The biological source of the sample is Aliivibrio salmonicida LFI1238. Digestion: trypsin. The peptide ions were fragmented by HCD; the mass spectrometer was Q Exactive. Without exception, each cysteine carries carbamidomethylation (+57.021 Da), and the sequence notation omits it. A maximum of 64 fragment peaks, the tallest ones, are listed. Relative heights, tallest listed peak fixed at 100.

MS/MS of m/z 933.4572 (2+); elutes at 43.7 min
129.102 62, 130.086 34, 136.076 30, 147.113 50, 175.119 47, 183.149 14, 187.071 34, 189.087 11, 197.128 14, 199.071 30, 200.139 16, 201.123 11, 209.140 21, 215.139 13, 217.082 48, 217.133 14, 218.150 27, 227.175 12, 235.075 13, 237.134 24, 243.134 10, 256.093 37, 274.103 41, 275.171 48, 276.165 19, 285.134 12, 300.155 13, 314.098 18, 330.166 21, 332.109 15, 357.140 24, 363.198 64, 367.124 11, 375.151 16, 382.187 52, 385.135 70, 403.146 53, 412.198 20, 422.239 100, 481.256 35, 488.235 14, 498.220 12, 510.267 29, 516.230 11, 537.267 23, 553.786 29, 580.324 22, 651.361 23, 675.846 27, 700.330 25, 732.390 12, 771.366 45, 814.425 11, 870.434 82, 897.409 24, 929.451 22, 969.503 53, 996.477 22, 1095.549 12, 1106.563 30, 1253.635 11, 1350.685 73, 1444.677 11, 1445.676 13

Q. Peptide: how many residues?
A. 17 amino acid residues.

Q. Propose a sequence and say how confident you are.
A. ADSELPFHVVAYDFGAK [0.99]

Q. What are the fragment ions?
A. y4 (422.239), y8 (870.434), y12 (1350.685), b4-H2O (385.135), y1-H2O (129.102), y9 (969.503), b4 (403.146), int. PFH (382.187), y1 (147.113), int. SE (217.082), y3 (275.171), y7 (771.366), b3 (274.103), b3-H2O (256.093), int. PFHV (481.256), y1-NH3 (130.086), b2 (187.071), y10 (1106.563), int. SE-H2O (199.071), immonium Y (136.076), y10++ (553.786), y12++ (675.846), y2 (218.150), y6 (700.330), b8 (897.409), int. HV (237.134), int. PFHVVA (651.361), y5 (537.267), int. PFHVV (580.324), b9 (996.477), int. SEL (330.166), int. HV-CO (209.140), int. DSE-H2O (314.098), a4 (375.151), y2-H2O (200.139), int. DSE (332.109), a5 (488.235), b13 13C (1445.676), int. EL-CO (215.139), b10 (1095.549), int. FH (285.134), b5-H2O (498.220), y13++ (732.390), y11 (1253.635), y2-NH3 (201.123), b13 (1444.677), b5 (516.230), int. SE-CO (189.087), int. EL (243.134)